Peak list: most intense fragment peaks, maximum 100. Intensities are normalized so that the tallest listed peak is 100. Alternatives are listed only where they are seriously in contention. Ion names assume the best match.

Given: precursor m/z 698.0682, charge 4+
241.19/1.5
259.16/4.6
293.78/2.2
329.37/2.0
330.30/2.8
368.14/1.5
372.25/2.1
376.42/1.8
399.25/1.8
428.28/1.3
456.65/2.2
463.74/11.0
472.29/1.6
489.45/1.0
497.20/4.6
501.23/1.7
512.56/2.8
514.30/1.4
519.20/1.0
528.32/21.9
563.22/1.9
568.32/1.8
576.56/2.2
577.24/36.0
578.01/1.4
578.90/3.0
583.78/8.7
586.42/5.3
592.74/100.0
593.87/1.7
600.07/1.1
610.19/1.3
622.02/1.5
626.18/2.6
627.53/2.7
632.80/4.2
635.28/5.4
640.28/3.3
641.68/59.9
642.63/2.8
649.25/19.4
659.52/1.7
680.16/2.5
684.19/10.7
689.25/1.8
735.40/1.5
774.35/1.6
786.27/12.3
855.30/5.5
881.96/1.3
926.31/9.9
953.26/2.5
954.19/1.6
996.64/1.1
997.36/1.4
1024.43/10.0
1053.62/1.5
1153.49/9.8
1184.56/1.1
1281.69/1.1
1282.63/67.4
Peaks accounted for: 293.78 = y3++, 528.32 = a4+, 586.42 = y3+, 684.19 = b5+
Sequence: (tmt)-ASAPQS(ph)DEGS(ph)DIDSEPDLPLK(tmt) - weak, 50% or (tmt)-AS(ph)APQSDEGS(ph)DIDSEPDLPLK(tmt) - very weak, 15% or (tmt)-ASAPQS(ph)DEGSDIDS(ph)EPDLPLK(tmt) - very weak, 10% or none of these - very weak, 25%
The doubt is over which residue is modified.
Measured neutral mass: 2788.244 Da

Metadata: Taxonomy: Homo sapiens. Sample conditions: strain: HEK293T; material: cells; extract: phosphopeptide enrichment (Fe-NTA); fraction: 2. The enzyme used for digestion was trypsin. The peptide ions were fragmented by CID; the mass spectrometer was Orbitrap Fusion Lumos. Fragment tolerance: 0.5 m/z.